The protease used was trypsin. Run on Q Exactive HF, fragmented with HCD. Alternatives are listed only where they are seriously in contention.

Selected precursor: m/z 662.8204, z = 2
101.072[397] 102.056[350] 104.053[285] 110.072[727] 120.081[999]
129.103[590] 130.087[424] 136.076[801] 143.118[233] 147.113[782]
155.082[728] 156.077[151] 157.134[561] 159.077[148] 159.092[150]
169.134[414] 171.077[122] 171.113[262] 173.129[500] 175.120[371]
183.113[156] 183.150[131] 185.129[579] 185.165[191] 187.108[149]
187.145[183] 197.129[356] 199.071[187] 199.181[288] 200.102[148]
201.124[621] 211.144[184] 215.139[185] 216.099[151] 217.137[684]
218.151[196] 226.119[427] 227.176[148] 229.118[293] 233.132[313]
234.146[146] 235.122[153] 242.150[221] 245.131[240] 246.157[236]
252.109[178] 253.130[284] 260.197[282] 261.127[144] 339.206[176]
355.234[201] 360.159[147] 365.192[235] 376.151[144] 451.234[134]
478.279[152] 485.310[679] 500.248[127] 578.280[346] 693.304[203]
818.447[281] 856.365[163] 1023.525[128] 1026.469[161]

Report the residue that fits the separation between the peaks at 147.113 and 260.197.
The residue matching the gap of 113.084 is leucine or isoleucine (L/I), residue mass 113.084.

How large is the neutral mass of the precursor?
With 1.00728 as the proton mass, (m/z − 1.00728) × 2 = 1323.626 Da.

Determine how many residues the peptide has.
11 residues in total.

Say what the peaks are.
147.113 is y1, 260.197 is y2, 485.310 is y4, 818.447 is y7, 245.131 is b2, 360.159 is b3, 129.103 is y1-H2O, 130.087 is y1-NH3, 217.137 is a2, 339.206 is internal-PQI, 101.072 is immonium Q, 102.056 is immonium E, 104.053 is immonium M, 120.081 is immonium F

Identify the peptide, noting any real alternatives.
MLDM[Oxidation]GFEPQIK
Estimated confidence: 0.85
Alternative assignments: M[Oxidation]LDMGFEPQIK (confidence 0.15)
Localization is not certain.